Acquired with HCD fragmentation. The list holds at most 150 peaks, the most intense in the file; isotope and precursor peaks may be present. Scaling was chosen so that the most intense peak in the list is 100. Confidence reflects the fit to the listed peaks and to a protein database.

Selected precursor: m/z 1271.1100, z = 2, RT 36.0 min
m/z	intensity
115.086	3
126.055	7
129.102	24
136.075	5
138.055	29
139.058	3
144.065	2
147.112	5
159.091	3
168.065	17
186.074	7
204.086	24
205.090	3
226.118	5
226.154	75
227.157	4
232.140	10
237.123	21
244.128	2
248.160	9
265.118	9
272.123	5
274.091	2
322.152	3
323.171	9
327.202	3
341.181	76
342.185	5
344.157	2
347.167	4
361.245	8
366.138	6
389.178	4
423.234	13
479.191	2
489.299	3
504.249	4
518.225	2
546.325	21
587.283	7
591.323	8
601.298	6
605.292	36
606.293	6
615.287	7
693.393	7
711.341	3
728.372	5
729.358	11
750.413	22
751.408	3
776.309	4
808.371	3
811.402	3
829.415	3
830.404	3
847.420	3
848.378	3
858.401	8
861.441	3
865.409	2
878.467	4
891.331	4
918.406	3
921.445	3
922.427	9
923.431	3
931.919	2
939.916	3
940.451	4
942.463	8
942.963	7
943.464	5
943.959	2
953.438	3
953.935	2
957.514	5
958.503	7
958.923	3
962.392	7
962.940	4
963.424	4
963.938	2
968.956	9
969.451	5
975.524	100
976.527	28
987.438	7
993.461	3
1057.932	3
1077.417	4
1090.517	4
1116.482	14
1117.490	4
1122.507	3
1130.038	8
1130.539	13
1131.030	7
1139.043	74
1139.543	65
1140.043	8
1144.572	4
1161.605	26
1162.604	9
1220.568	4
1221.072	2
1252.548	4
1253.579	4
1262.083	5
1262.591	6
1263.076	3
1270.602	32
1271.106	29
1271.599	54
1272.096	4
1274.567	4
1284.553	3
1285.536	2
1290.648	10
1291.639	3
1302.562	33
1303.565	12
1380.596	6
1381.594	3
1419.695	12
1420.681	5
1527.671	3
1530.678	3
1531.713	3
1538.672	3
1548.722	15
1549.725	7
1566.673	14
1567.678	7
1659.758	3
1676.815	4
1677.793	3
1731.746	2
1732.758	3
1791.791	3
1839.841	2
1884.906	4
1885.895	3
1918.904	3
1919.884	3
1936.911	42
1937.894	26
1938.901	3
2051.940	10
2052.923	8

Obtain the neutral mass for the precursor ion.
First m/z − 1.00728, then × 2: 2540.205 Da.

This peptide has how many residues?
A total of 21 residues.

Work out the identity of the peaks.
ion	m/z
y1+	147.112
y2+	248.160
y3+	361.245
y4+	489.299
y5+	546.325
y6+	693.393
y7+	750.413
y8+	878.467
y9+	975.524
y10+	1161.605
y11+	1290.648
y12+	1419.695
y13+	1548.722
y15+	1839.841
y16+	1936.911
y16++	968.956
y17+	2051.940
y18++	1090.517
y19++	1139.043
y20++	1220.568
b2+	265.118
b5+	605.292
b7+	865.409
b8+	993.461
b9+	1122.507
b11+	1380.596
b12+	1566.673
b14+	1791.791
y1-H2O+	129.102
y8-NH3+	861.441
y9-H2O+	957.514
y9-NH3+	958.503
y10-NH3+	1144.572
y13-NH3+	1531.713
y14-NH3+	1659.758
y16-H2O+	1918.904
y16-NH3+	1919.884
y19-H2O++	1130.038
y19-NH3++	1130.539
b3-H2O+	344.157
b5-H2O+	587.283
b7-NH3+	848.378
a2+	237.123
a12+	1538.672
parent-H2O++	1262.083
parent++	1271.106
internal PQ	226.118
internal PK	226.154
internal KD	244.128
internal PKD	341.181
internal PYQ	389.178
internal PYQE	518.225
internal PKDPY	601.298
internal PQGFGQ	615.287
internal PKDPYQ	729.358
internal PYQEEE	776.309
immonium Y	136.075
immonium W	159.091
internal PK isotope	227.157
internal PKD isotope	342.185
b5+ isotope	606.293
y16++ isotope	969.451
y9+ isotope	976.527
y19++ isotope	1139.543
y19++ 2nd isotope	1140.043
y10+ isotope	1162.604
y20++ isotope	1221.072
parent-H2O++ isotope	1262.591
parent++ isotope	1271.599
parent++ 2nd isotope	1272.096
b11+ isotope	1381.594
y13+ isotope	1549.725
b12+ isotope	1567.678

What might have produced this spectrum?
TYPKDPYQEEEWPQGFGQLTK
Estimated confidence: 90%
Could also be: none close

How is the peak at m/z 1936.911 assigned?
The identity of the m/z 1936.911 peak is y16+: the last 16 residues (PYQEEEWPQGFGQLTK), charge 1+.

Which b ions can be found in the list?
b2, b5, b7, b8, b9, b11, b12 and b14.

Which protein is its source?
Lysosomal acid phosphatase (ACP2, P11117), residues 50 to 70.

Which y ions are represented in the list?
y1, y2, y3, y4, y5, y6, y7, y8, y9, y10, y11, y12, y13, y15, y16, y17, y18, y19 and y20.